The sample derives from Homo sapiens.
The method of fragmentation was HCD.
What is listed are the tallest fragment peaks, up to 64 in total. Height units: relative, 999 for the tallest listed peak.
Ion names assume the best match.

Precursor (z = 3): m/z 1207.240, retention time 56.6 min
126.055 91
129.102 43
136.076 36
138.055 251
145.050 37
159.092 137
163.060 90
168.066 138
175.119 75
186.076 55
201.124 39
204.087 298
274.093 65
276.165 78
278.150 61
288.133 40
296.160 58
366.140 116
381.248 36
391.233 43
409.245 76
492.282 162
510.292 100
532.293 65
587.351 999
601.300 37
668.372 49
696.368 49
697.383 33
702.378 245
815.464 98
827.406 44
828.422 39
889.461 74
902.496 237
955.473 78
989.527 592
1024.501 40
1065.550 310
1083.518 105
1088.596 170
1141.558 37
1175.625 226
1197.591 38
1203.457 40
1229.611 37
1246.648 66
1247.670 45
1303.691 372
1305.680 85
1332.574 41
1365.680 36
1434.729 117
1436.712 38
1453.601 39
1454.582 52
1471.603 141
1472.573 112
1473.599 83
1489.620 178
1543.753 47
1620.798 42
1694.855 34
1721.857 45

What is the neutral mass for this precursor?
3618.698 Da, from (m/z − 1.00728) × 3.

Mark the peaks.
175.119 → y1
276.165 → y2
587.351 → y5
702.378 → y6
815.464 → y7
902.496 → y8
989.527 → y9
1088.596 → y10
1175.625 → y11
1303.691 → y13
1434.729 → y14
1620.798 → y15
1721.857 → y16
1065.550 → y20++
1332.574 → b11
201.124 → int. SL
278.150 → int. TPP-H2O
288.133 → int. TW
296.160 → int. TPP
409.245 → int. PPTI
510.292 → int. PPTIT
696.368 → int. PPTITW
159.092 → Imm-W

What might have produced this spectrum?
LTC[Carbamidomethyl]SVPWAC[Carbamidomethyl]EQGTPPTITWMGASVSSLDPTITR, probability 0.90

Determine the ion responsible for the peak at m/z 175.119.
That peak, m/z 175.119, is y1: the last residue (R), charge 1+.